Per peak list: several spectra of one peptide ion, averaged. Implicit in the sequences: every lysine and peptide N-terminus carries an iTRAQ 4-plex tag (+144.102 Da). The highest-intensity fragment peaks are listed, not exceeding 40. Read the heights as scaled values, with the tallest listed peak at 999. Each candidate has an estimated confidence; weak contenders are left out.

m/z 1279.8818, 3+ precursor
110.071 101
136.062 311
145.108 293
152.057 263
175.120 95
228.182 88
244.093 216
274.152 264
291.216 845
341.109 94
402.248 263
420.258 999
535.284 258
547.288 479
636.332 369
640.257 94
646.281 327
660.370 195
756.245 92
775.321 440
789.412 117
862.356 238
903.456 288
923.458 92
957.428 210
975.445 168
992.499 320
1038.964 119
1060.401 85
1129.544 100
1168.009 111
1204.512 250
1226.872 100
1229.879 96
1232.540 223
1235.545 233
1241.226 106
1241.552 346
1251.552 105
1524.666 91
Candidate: ENEEESLNDQNENKDEETS(+79.97)QDENITDEK
Estimated probability: 0.70
Lower-ranked matches: ENEEESLNDQNENKDEET(+79.97)SQDENITDEK - 0.30
Identified fragments (first sequence): 145.108 is intact tag, 244.093 is int. NE, 274.152 is b1, 291.216 is y1, 402.248 is y2-H2O, 420.258 is y2, 535.284 is y3, 636.332 is y4, 646.281 is b4, 775.321 is b5, 862.356 is b6, 957.428 is b7-H2O, 975.445 is b7, 992.499 is y7, 1038.964 is b15 2+, 1168.009 is b17 2+, 1204.512 is b9

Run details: The sample originates from Plasmodium falciparum. The fragmentation method was HCD.